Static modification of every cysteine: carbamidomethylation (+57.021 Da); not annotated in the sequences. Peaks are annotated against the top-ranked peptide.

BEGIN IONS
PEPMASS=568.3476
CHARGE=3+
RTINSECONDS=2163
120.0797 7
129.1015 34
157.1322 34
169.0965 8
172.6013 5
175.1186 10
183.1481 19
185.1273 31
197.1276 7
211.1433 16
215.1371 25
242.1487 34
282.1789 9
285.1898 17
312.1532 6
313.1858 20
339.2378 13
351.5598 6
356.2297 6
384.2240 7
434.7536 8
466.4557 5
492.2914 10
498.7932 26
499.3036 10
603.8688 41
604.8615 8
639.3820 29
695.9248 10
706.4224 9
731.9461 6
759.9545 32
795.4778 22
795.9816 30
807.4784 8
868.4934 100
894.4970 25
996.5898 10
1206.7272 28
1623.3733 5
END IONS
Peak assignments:
y1 +R 175.1186
y8 868.4934
y8++ 434.7536
y9 +K 996.5898
y9++ 498.7932
y11 +PI 1206.7272
y11++ 603.8688
y12++ +A 639.3820
y13++ +L 695.9248
y15++ +GA 759.9545
y16++ +A 795.4778
b2 +IA 185.1273
b3 +G 242.1487
b4 +A 313.1858
a2 157.1322
a4 285.1898
AP internal 169.0965
PI-CO internal 183.1481
PI internal 211.1433
LAP internal 282.1789
PIK internal 339.2378
y16++ M+1 795.9816
Sequence: IAGALAPIKPGNALQLR
Posterior probability: 99%
Close rivals: none in contention
Chemical formula: C77H135N23O20 | Mass error: -2.6 ppm | Share of listed intensity explained: 74% | Bond coverage: 9 of 16 | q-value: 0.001 | Precursor neutral mass: 1702.021 Da | Residues whose order the peaks leave open: P7-I8, P10-L16

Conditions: The sample was digested using trypsin. Tandem mass spectra were obtained on Orbitrap Exploris 480 by means of HCD fragmentation.